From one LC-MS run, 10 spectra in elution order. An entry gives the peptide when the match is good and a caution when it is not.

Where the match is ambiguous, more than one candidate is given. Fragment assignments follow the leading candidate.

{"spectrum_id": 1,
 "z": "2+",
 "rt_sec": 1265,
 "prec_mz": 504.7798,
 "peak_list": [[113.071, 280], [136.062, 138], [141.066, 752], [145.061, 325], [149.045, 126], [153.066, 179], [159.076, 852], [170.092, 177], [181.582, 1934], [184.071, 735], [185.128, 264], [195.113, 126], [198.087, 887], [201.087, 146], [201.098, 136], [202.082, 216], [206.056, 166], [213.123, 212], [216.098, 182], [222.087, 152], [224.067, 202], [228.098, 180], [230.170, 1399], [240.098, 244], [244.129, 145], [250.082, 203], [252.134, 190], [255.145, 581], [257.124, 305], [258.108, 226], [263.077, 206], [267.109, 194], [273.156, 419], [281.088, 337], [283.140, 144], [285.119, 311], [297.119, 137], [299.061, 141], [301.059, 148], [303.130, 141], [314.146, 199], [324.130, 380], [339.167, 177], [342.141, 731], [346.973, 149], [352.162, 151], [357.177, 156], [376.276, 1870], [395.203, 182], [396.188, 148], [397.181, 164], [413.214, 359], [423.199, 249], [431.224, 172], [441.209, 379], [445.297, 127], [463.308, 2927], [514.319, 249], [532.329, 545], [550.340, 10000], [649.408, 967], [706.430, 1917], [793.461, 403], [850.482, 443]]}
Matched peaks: 550.34 [y3], 463.31 [y2], 706.43 [y5], 376.28 [y1], 230.17 [tag ion], 649.41 [y4], 198.09 [b3-H2O], 159.08 [b2], 141.07 [b2-H2O], 184.07 [int(GSG-H2O)], 342.14 [b5-H2O], 532.33 [y3-H2O], 850.48 [y7], 793.46 [y6], 441.21 [b6-H2O], 145.06 [int(GS)], 285.12 [b4-H2O], 202.08 [int(GSG)], 216.10 [b3], 244.13 [int(SGV)], 303.13 [b4], 445.30 [y2-H2O]
Best candidate: GTGSGVSSK(+229.16)
Estimated probability: 0.99
Also possible: none
Modified residues: a TMT 6/10/11-plex tag on K9; Share of listed intensity explained: 71%; Order taken from the database: G1-T2

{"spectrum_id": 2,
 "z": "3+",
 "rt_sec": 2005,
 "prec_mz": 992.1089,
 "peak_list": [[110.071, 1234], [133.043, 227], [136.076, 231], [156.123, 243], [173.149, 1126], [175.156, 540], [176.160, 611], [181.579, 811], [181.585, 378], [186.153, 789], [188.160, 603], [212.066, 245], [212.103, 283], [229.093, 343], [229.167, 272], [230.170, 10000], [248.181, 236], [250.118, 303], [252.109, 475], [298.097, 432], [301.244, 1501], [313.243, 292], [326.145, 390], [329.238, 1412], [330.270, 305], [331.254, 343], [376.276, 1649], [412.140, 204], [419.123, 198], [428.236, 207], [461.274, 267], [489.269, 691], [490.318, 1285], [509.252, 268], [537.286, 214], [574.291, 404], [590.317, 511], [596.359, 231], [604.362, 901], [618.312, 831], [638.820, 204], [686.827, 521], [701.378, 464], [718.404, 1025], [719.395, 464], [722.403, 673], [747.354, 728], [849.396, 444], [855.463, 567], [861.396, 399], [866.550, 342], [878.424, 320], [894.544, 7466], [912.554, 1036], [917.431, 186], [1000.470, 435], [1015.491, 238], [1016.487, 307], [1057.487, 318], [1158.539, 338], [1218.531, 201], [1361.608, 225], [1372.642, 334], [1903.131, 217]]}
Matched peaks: 230.17 [tag ion], 376.28 [y1], 301.24 [a1], 329.24 [b1], 490.32 [y2], 110.07 [H immonium], 718.40 [y4], 604.36 [y3], 618.31 [b3], 747.35 [b4], 489.27 [b2], 855.46 [y5], 686.83 [b10-H3PO4²⁺], 590.32 [a3], 701.38 [y4-NH3], 849.40 [b13-H3PO4²⁺], 1000.47 [b6-NH3], 861.40 [b5], 326.15 [int(PNN)], 1158.54 [b8-NH3], 1372.64 [b10-H3PO4], 1057.49 [b7-NH3], 1016.49 [y6 isotope], 509.25 [b6²⁺], 461.27 [a2], 1015.49 [y6], 136.08 [Y immonium], 133.04 [C(cam) immonium], 428.24 [y5²⁺], 412.14 [int(C(+57.02)HN)], 419.12 [int(C(+57.02)EE)]
Best candidate: (+229.16)-VC(+57.02)EENRGTQS(+79.97)PNNYC(+57.02)HNNNK(+229.16) isolated at M+1
Estimated probability: 0.95
Also possible: none
Modified residues: a TMT 6/10/11-plex tag on the N-terminus, carbamidomethylation on C2, phosphorylation on S10, carbamidomethylation on C15 and a TMT 6/10/11-plex tag on K20; Share of listed intensity explained: 57%; Order taken from the database: G7-Y14

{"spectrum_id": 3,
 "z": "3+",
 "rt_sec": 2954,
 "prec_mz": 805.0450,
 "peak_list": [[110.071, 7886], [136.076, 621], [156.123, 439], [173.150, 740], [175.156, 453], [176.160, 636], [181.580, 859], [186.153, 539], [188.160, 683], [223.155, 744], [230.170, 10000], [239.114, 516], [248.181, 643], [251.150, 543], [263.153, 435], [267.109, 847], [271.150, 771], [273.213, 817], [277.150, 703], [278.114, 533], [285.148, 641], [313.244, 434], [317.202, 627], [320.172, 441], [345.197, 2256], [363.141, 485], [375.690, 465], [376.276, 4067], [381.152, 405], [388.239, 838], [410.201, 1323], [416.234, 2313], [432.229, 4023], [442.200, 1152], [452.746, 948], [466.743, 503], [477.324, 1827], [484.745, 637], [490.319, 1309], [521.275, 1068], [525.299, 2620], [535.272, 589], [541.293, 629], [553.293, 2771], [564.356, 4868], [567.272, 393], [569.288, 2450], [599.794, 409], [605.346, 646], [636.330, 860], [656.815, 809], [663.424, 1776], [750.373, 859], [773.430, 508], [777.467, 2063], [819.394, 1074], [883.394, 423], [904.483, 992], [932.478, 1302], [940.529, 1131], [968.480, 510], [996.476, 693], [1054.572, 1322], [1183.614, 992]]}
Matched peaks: -
Best candidate: no confident match

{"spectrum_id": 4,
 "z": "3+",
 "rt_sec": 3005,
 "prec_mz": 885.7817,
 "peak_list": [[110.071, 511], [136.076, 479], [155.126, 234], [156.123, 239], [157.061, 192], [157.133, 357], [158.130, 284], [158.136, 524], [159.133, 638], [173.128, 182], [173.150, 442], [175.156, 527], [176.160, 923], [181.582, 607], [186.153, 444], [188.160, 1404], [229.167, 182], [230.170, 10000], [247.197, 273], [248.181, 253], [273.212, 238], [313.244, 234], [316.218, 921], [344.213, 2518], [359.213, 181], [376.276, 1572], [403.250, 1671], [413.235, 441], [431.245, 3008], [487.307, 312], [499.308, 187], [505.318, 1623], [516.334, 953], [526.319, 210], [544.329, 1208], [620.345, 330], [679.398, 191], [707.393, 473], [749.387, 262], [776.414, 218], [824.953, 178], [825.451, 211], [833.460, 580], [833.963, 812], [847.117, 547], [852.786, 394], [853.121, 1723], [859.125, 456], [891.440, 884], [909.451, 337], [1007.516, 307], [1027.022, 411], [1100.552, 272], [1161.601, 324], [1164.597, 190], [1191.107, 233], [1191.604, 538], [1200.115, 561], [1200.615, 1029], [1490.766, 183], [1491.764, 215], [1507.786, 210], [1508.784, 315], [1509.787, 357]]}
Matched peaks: 230.17 [tag ion], 431.25 [b2], 344.21 [b1], 853.12 [prec-H3PO4³⁺ isotope], 403.25 [a2], 505.32 [y2], 376.28 [y1], 544.33 [b3], 516.33 [a3], 316.22 [a1], 891.44 [b6-H3PO4], 833.96 [y10²⁺ isotope], 833.46 [y10²⁺], 136.08 [Y immonium], 707.39 [b4], 413.24 [b2-H2O], 852.79 [prec-H3PO4³⁺], 620.35 [y3], 487.31 [y2-H2O], 749.39 [y4], 776.41 [b5-H3PO4], 825.45 [y10-NH3²⁺ isotope], 526.32 [b3-H2O], 679.40 [a4], 824.95 [y10-NH3²⁺]
Best candidate: (+229.16)-NSIYS(+79.97)DTQSSK(+229.16)REDEK(+229.16) isolated at M+1
Estimated probability: 0.80
Also possible: (+229.16)-NSIYSDT(+79.97)QSSK(+229.16)REDEK(+229.16) isolated at M+1 - 0.05

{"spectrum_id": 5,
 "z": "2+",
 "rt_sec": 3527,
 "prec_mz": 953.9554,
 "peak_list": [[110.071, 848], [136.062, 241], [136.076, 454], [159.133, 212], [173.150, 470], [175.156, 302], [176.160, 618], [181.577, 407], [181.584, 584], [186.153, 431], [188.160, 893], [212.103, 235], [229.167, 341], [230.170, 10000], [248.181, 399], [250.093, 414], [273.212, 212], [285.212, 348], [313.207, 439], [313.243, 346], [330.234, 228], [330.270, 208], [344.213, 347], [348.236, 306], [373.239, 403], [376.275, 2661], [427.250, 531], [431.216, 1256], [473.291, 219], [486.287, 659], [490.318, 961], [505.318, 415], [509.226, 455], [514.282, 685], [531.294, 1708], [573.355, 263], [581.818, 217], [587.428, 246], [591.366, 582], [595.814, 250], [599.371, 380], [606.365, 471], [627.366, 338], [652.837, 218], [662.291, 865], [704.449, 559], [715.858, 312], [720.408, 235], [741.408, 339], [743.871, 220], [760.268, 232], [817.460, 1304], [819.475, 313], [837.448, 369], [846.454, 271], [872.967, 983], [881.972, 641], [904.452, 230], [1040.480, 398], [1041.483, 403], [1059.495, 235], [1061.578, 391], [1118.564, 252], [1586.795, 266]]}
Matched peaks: 230.17 [tag ion], 376.28 [y1], 490.32 [y2], 591.37 [y3], 704.45 [y4], 427.25 [b2-CH4SO], 819.48 [y5], 573.36 [y3-H2O], 473.29 [y2-NH3]
Best candidate: (+229.16)-M(+15.99)NS(+79.97)INSDDITNK(+229.16) isolated at M+1
Estimated probability: 0.50
Also possible: (+229.16)-M(+15.99)NSINS(+79.97)DDITNK(+229.16) isolated at M+1 - 0.35

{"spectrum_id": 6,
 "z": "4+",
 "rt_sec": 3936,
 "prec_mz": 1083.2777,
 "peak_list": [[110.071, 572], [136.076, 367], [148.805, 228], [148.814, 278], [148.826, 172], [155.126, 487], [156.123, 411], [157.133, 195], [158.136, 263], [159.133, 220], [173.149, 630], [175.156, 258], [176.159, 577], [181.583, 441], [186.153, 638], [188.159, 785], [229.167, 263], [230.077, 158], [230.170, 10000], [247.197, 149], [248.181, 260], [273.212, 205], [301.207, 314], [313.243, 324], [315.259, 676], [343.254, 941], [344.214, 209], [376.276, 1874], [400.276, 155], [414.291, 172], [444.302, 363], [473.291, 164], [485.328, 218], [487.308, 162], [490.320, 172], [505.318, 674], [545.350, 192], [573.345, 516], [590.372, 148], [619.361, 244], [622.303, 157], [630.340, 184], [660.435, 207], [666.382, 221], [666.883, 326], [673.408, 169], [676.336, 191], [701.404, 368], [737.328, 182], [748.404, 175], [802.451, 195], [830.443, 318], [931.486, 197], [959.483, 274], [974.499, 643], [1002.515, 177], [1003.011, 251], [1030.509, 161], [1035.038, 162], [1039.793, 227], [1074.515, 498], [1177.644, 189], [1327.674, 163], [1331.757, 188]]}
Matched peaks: 230.17 [tag ion], 376.28 [y1], 343.25 [b1], 315.26 [a1], 505.32 [y2], 974.50 [y6], 573.35 [b3], 1074.52 [b7], 701.40 [b4], 444.30 [b2], 666.88 [y7²⁺ isotope], 830.44 [b5], 959.48 [b6], 619.36 [y3], 666.38 [y7²⁺], 802.45 [a5], 545.35 [a3], 1331.76 [y7], 748.40 [y4], 673.41 [a4], 487.31 [y2-H2O]
Best candidate: (+229.16)-LTEQEEN(+0.98)GT(+79.97)K(+229.16)ES(+79.97)SEETK(+229.16)DDK(+229.16)PEENEK(+229.16)
Estimated probability: 0.55
Also possible: (+229.16)-LTEQEENGTK(+229.16)ES(+79.97)S(+79.97)EETK(+229.16)DDK(+229.16)PEENEK(+229.16) isolated at M+1 - 0.10; (+229.16)-LTEQEENGTK(+229.16)ES(+79.97)SEET(+79.97)K(+229.16)DDK(+229.16)PEENEK(+229.16) isolated at M+1 - 0.05; (+229.16)-LTEQEENGTK(+229.16)ESS(+79.97)EET(+79.97)K(+229.16)DDK(+229.16)PEENEK(+229.16) isolated at M+1 - 0.05

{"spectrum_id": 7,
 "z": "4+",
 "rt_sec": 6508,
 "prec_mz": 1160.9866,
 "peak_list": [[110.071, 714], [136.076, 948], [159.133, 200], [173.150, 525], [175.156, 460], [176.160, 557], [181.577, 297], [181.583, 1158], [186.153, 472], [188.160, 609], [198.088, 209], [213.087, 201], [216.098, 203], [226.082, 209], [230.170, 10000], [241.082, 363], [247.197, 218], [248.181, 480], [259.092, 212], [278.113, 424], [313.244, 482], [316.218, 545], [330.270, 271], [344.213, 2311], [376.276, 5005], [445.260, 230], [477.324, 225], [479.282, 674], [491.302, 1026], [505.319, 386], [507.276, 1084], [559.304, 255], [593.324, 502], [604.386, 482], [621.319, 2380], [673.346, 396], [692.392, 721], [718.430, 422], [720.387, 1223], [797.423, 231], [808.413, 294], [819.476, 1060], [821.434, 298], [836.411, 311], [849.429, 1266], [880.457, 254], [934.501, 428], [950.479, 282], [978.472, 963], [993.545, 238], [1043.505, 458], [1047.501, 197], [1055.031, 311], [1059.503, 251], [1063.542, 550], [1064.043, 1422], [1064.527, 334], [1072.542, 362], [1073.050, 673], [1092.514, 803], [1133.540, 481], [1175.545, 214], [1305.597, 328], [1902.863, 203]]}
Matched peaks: 230.17 [tag ion], 376.28 [y1], 621.32 [b3], 344.21 [b1], 849.43 [b5], 720.39 [b4], 507.28 [b2], 819.48 [y5], 491.30 [y2], 978.47 [b6], 136.08 [Y immonium], 1092.51 [b7], 692.39 [a4], 479.28 [a2], 316.22 [a1], 593.32 [a3], 604.39 [y3], 934.50 [y6], 278.11 [int(YN)], 718.43 [y4], 241.08 [int(EE-H2O)], 1064.53 [a7], 821.43 [a5], 950.48 [a6], 1175.55 [b8-CH4SO], 259.09 [int(EE)], 198.09 [int(TN-H2O)], 216.10 [int(TN)]
Best candidate: (+229.16)-NYNVEENM(+15.99)EYDS(+79.97)LNNFS(+79.97)RK(+229.16)S(+79.97)NS(+79.97)NYDTNIDK(+229.16)
Estimated probability: 0.15
Also possible: (+229.16)-NYNVEENM(+15.99)EY(+79.97)DS(+79.97)LNNFSRK(+229.16)S(+79.97)NS(+79.97)NYDTNIDK(+229.16) - 0.05; (+229.16)-NYNVEENM(+15.99)EY(+79.97)DSLNNFS(+79.97)RK(+229.16)S(+79.97)NS(+79.97)NYDTNIDK(+229.16) - 0.05; (+229.16)-NYNVEENM(+15.99)EY(+79.97)DS(+79.97)LNNFS(+79.97)RK(+229.16)SNS(+79.97)NYDTNIDK(+229.16) - 0.05

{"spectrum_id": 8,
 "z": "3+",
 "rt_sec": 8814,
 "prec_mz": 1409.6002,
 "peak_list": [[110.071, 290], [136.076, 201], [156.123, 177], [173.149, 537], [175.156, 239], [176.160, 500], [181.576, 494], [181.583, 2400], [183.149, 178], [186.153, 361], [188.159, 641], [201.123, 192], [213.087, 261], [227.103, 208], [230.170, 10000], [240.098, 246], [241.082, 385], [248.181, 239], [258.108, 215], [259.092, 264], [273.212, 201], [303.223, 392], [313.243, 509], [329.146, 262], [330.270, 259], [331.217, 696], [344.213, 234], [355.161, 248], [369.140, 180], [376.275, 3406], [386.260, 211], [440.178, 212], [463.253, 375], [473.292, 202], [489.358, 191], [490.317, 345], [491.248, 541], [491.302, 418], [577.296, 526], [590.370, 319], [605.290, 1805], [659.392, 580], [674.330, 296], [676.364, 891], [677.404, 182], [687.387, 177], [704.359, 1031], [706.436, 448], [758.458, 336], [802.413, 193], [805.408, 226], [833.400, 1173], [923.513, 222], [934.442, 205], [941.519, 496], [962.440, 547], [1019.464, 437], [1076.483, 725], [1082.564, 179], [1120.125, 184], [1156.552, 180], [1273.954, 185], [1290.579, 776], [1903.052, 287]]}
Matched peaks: 230.17 [tag ion], 376.28 [y1], 605.29 [b3], 833.40 [b5], 704.36 [b4], 676.36 [a4], 1290.58 [b10], 1076.48 [b8], 331.22 [b1], 659.39 [y4-H3PO4], 962.44 [b6], 491.25 [b2], 577.30 [a3], 1019.46 [b7], 491.30 [y2], 303.22 [a1], 463.25 [a2], 758.46 [y5-H3PO4], 590.37 [y3], 329.15 [int(GGVD)], 805.41 [a5], 934.44 [a6], 473.29 [y2-H2O], 136.08 [Y immonium]
Best candidate: (+229.16)-TC(+57.02)NVEEGGVDITEDQS(+79.97)YMS(+79.97)DLK(+229.16)S(+79.97)NVS(+79.97)VDK(+229.16)
Estimated probability: 0.15
Also possible: (+229.16)-TC(+57.02)NVEEGGVDIT(+79.97)EDQSYMS(+79.97)DLK(+229.16)S(+79.97)NVS(+79.97)VDK(+229.16) - 0.10; (+229.16)-TC(+57.02)NVEEGGVDITEDQSY(+79.97)MS(+79.97)DLK(+229.16)S(+79.97)NVS(+79.97)VDK(+229.16) - 0.10; (+229.16)-TC(+57.02)NVEEGGVDIT(+79.97)EDQS(+79.97)YMSDLK(+229.16)S(+79.97)NVS(+79.97)VDK(+229.16) - 0.10

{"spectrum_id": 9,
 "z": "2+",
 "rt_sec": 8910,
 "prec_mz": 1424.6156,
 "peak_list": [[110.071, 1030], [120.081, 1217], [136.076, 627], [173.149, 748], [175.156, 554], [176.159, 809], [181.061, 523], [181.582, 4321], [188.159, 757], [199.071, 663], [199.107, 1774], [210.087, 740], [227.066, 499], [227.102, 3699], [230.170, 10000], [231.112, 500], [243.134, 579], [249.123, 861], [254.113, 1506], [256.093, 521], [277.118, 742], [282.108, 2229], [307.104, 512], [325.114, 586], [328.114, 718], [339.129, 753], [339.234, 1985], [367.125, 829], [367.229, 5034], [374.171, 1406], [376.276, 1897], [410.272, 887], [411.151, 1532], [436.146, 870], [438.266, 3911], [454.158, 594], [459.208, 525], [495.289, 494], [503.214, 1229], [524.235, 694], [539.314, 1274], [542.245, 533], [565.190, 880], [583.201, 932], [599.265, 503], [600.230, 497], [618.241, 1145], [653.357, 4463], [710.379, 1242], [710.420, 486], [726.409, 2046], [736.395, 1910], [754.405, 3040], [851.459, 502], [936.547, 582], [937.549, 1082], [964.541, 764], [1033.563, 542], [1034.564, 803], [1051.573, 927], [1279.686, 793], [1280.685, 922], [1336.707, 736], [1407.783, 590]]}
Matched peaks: 230.17 [tag ion], 367.23 [b1], 653.36 [b4], 438.27 [b2], 754.41 [b5], 726.41 [a5], 339.23 [a1], 736.40 [b5-H2O], 374.17 [int(PEF)], 539.31 [b3], 503.21 [int(PEFE)], 120.08 [F immonium], 618.24 [int(PEFED)], 937.55 [a7 isotope], 110.07 [H immonium], 1051.57 [b8], 1280.69 [b10 isotope], 410.27 [a2], 1034.56 [b8-H2O isotope], 1279.69 [b10], 964.54 [b7], 1336.71 [b11], 936.55 [a7], 243.13 [y2-H2O], 1033.56 [b8-H2O], 459.21 [y4-H3PO4], 851.46 [b6]
Best candidate: (+229.16)-HATNTPISIDGVPEFEDGT(+79.97)S(+79.97)EEL isolated at M+1
Estimated probability: 0.98
Also possible: none
Modified residues: a TMT 6/10/11-plex tag on the N-terminus, phosphorylation on T19 and phosphorylation on S20; Share of listed intensity explained: 57%; Order taken from the database: I9-D10, V12-L23

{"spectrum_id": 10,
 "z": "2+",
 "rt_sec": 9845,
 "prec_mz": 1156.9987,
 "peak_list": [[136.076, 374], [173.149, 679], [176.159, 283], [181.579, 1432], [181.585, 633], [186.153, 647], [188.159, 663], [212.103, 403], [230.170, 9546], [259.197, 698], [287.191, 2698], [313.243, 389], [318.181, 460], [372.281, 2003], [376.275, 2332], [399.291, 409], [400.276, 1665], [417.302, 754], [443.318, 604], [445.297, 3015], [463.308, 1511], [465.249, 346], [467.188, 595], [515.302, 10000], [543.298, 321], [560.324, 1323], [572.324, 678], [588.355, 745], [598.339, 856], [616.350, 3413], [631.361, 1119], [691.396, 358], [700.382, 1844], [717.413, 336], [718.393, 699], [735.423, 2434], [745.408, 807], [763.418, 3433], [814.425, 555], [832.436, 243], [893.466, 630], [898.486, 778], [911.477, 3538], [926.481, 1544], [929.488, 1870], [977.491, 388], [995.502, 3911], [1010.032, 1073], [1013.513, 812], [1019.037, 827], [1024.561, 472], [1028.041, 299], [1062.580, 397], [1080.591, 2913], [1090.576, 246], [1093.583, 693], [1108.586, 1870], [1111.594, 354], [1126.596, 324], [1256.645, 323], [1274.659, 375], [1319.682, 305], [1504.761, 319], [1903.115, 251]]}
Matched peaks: 515.30 [b3], 230.17 [tag ion], 995.50 [b7-H3PO4], 763.42 [b5], 616.35 [b4], 445.30 [y2-H3PO4], 287.19 [b1], 735.42 [a5], 376.28 [y1], 372.28 [a2], 1108.59 [b8-H3PO4], 400.28 [b2], 926.48 [b6], 560.32 [y3-H3PO4], 631.36 [y4-H3PO4], 598.34 [b4-H2O], 745.41 [b5-H2O], 898.49 [a6], 588.36 [a4], 259.20 [a1], 212.10 [int(PN)], 136.08 [Y immonium], 1319.68 [b10-H3PO4]
Best candidate: (+229.16)-GLDTFYS(+79.97)LPNS(+79.97)ADS(+79.97)K(+229.16)
Estimated probability: 0.60
Also possible: (+229.16)-GLDTFY(+79.97)S(+79.97)LPNSADS(+79.97)K(+229.16) - 0.05

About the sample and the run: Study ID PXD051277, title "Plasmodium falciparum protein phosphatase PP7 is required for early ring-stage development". The sample is from Plasmodium falciparum 3D7. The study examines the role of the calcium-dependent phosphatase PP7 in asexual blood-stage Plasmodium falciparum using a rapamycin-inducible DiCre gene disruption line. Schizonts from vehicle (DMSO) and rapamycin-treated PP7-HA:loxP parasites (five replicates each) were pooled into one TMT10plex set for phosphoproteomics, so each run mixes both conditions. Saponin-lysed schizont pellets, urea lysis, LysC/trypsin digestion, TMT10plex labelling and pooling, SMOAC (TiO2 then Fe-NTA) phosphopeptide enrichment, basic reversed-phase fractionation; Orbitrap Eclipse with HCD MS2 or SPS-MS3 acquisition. Recorded for this sample: strain: 3D7 DiCre PP7-HA:loxP; material: schizonts (saponin-lysed parasite pellet); medium: RPMI 1640 with Albumax II in human erythrocytes; extract: SMOAC phosphopeptide enrichment, basic reversed-phase fractionation; tmt channels: vehicle (DMSO) vs rapamycin-induced PP7 disruption, 5 each; fraction: fraction 4. The peptides come from proteins digested with trypsin. Setup: Orbitrap Eclipse, HCD.